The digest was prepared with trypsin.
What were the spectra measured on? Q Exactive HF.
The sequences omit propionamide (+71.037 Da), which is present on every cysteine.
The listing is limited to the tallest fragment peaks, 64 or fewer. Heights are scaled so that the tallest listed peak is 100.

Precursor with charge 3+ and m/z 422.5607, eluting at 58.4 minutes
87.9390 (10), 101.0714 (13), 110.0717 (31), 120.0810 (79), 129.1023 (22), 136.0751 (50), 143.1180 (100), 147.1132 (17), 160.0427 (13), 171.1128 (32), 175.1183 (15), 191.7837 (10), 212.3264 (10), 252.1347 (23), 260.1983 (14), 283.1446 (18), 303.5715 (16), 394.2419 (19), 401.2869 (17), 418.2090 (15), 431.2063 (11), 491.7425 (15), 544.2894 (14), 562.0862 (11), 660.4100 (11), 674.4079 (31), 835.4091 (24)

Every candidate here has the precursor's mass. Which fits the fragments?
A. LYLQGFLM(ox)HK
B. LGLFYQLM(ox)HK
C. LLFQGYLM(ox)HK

Candidate B. How many b and y ions does each candidate match? 3 for A, 7 for B and 3 for C.

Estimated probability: 0.99
Ion assignments: y1 at 147.1132, y3 at 431.2063, y4 at 544.2894, y6 at 835.4091, y6++ at 418.2090, y7++ at 491.7425, b2 at 171.1128, y1-H2O at 129.1023, a2 at 143.1180, imm(Q) at 101.0714, imm(H) at 110.0717, imm(F) at 120.0810, imm(Y) at 136.0751